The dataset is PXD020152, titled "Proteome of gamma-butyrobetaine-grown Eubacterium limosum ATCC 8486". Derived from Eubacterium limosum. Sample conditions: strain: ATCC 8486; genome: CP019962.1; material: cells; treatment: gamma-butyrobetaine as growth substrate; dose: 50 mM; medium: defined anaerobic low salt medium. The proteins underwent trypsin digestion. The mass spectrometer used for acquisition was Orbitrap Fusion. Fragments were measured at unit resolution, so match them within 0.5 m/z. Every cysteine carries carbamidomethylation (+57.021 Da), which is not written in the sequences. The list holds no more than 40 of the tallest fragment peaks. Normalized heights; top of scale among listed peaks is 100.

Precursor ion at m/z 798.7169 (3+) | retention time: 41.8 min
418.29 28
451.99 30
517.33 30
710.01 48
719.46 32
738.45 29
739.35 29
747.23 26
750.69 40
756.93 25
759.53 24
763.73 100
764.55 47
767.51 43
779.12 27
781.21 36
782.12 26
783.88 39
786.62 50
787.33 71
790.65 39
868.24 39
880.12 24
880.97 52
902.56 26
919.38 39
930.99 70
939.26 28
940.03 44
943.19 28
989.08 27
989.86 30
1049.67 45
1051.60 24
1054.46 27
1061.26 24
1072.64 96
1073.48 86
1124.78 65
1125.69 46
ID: TTAPFGDDLWEQ[Deamidated]IDSTVVEAAK [70%]
Measured neutral mass: 2393.129 Da
Marked peaks:
418.29 28 y_4
451.99 30 unassigned
517.33 30 y_5
710.01 48 unassigned
719.46 32 unassigned
738.45 29 b_13(2+)
739.35 29 unassigned
747.23 26 unassigned
750.69 40 unassigned
756.93 25 unassigned
759.53 24 unassigned
763.73 100 unassigned
764.55 47 unassigned
767.51 43 unassigned
779.12 27 unassigned
781.21 36 unassigned
782.12 26 unassigned
783.88 39 unassigned
786.62 50 unassigned
787.33 71 unassigned
790.65 39 unassigned
868.24 39 unassigned
880.12 24 unassigned
880.97 52 b_16-H2O(2+)
902.56 26 unassigned
919.38 39 y_9
930.99 70 unassigned
939.26 28 y_17(2+) or b_17(2+)
940.03 44 unassigned
943.19 28 unassigned
989.08 27 b_18(2+)
989.86 30 unassigned
1049.67 45 unassigned
1051.60 24 unassigned
1054.46 27 unassigned
1061.26 24 y_19(2+)
1072.64 96 unassigned
1073.48 86 unassigned
1124.78 65 b_21(2+)
1125.69 46 unassigned